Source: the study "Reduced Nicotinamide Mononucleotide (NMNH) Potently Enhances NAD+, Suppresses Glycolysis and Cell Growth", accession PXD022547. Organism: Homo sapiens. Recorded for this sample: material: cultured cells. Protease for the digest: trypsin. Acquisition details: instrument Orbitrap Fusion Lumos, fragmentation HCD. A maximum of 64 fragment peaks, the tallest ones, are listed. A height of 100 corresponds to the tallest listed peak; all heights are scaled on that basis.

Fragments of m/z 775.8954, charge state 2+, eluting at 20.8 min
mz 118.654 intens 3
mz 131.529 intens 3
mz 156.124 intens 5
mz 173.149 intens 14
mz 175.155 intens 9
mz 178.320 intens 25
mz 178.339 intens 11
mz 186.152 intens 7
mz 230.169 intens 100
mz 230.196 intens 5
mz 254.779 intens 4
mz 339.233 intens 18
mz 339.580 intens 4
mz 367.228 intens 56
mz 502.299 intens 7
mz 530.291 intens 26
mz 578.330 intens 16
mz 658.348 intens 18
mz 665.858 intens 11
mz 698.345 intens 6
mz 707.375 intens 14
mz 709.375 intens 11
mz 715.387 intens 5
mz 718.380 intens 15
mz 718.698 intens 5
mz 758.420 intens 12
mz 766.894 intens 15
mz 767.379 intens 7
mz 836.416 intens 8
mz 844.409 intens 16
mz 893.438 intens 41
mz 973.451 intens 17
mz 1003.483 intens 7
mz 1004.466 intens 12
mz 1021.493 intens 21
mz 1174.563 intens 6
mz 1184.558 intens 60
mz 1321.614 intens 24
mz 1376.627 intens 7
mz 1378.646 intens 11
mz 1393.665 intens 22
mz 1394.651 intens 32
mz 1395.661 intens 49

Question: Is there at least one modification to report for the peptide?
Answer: Yes. Present: a TMT 6/10/11-plex tag on the N-terminus and a TMT 6/10/11-plex tag on K7.

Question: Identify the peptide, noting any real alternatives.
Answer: (+229.16)-HYQGEEK(+229.16)SD [very strong]

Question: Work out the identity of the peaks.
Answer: 230.169 intact tag; 339.233 a1; 367.228 b1; 502.299 a2; 530.291 b2; 578.330 y3; 658.348 b3; 665.858 b7²⁺; 698.345 b4-NH3; 707.375 y4; 709.375 b8²⁺; 766.894 p-H2O²⁺; 767.379 p-NH3²⁺; 836.416 y5; 844.409 b5; 893.438 y6; 973.451 b6; 1003.483 y7-H2O; 1004.466 y7-NH3; 1021.493 y7; 1184.558 y8

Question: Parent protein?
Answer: General transcription factor IIF subunit 2 (GTF2F2, P13984), residues 241 to 249.

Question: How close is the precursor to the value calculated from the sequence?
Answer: m/z calculated: 775.8962. Resulting error: -1.0 ppm.

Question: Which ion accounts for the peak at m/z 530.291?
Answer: The peak at m/z 530.291 comes from b2, that is, the first 2 residues (HY), charge 1+.